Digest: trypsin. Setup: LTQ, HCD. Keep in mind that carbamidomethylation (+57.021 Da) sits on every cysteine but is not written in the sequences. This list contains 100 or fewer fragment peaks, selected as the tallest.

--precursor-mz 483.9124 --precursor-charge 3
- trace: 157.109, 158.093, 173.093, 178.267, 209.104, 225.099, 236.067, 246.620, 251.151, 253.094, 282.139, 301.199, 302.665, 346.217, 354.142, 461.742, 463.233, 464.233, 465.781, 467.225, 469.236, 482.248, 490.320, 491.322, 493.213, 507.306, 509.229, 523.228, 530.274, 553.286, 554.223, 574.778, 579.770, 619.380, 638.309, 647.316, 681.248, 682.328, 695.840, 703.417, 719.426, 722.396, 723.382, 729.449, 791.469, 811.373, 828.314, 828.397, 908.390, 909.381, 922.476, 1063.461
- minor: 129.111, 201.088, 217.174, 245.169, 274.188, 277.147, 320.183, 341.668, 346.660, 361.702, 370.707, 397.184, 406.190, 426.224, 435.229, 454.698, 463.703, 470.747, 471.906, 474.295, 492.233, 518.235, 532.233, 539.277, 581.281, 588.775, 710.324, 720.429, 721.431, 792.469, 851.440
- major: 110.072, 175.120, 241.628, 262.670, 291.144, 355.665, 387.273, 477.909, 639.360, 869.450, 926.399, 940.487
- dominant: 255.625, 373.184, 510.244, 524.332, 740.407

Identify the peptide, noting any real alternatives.
RTDHAETDHLVR, 99%

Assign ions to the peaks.
175.120 -> y1, 274.188 -> y2, 387.273 -> y3, 524.332 -> y4, 262.670 -> y4^2, 639.360 -> y5, 320.183 -> y5^2, 740.407 -> y6, 370.707 -> y6^2, 869.450 -> y7, 435.229 -> y7^2, 940.487 -> y8, 470.747 -> y8^2, 539.277 -> y9^2, 647.316 -> y11^2, 373.184 -> b3, 510.244 -> b4, 255.625 -> b4^2, 581.281 -> b5, 291.144 -> b5^2, 710.324 -> b6, 355.665 -> b6^2, 811.373 -> b7, 406.190 -> b7^2, 926.399 -> b8, 463.703 -> b8^2, 1063.461 -> b9, 532.233 -> b9^2, 588.775 -> b10^2, 638.309 -> b11^2, 157.109 -> y1-18, 158.093 -> y1-17, 507.306 -> y4-17, 722.396 -> y6-18, 723.382 -> y6-17, 361.702 -> y6-18^2, 851.440 -> y7-18, 426.224 -> y7-18^2, 922.476 -> y8-18, 461.742 -> y8-18^2, 530.274 -> y9-18^2, 492.233 -> b4-18, 493.213 -> b4-17, 246.620 -> b4-18^2, 282.139 -> b5-18^2, 346.660 -> b6-18^2, 397.184 -> b7-18^2, 908.390 -> b8-18, 909.381 -> b8-17, 454.698 -> b8-18^2, 523.228 -> b9-18^2, 579.770 -> b10-18^2, 482.248 -> a4, 553.286 -> a5, 682.328 -> a6, 477.909 -> precursor-18^3, 173.093 -> int. AE-28, 201.088 -> int. AE, 209.104 -> int. HA, 225.099 -> int. DH-28, 251.151 -> int. HL, 253.094 -> int. DH, 354.142 -> int. TDH, 467.225 -> int. TDHL, 110.072 -> imm(H)

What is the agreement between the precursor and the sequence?
The theoretical value, m/z 483.9113, yields a relative error of +2.3 ppm.